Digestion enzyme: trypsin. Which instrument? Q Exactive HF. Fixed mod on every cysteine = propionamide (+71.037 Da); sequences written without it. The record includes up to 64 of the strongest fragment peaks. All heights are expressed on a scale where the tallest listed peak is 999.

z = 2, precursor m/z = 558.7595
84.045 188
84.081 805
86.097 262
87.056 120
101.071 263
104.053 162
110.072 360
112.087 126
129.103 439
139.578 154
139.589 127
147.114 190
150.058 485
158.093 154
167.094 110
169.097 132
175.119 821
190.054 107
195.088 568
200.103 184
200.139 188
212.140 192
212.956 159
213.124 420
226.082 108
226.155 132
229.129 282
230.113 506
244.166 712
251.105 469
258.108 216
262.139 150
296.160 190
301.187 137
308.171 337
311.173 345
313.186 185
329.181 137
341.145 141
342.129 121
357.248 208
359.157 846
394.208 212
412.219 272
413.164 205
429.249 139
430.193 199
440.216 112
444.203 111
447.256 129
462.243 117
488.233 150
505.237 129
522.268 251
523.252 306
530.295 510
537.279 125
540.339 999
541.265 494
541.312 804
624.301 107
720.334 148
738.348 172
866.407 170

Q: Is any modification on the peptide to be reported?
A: No.

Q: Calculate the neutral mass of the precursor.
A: It is 1115.504 Da, since (m/z − 1.00728) × 2 gives that value.

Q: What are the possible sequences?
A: {"GHITAGSNQTM": "99%"}

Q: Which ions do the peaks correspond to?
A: imm. Q-NH3 84.05 | imm. L/I 86.10 | imm. N 87.06 | imm. Q 101.07 | imm. M 104.05 | imm. H 110.07 | y1 150.06 | a2 167.09 | b2 195.09 | internal TAG 230.11 | y2 251.11 | b3 308.17 | b5-H2O 462.24 | b6 537.28 | b7 624.30 | b8-H2O 720.33 | b8 738.35 | b9 866.41

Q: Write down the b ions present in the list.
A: b2, b3, b6, b7, b8 and b9.

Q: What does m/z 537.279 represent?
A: The peak at m/z 537.279 is b6: the first 6 residues (GHITAG), charge 1+.

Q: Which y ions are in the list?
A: y1 and y2.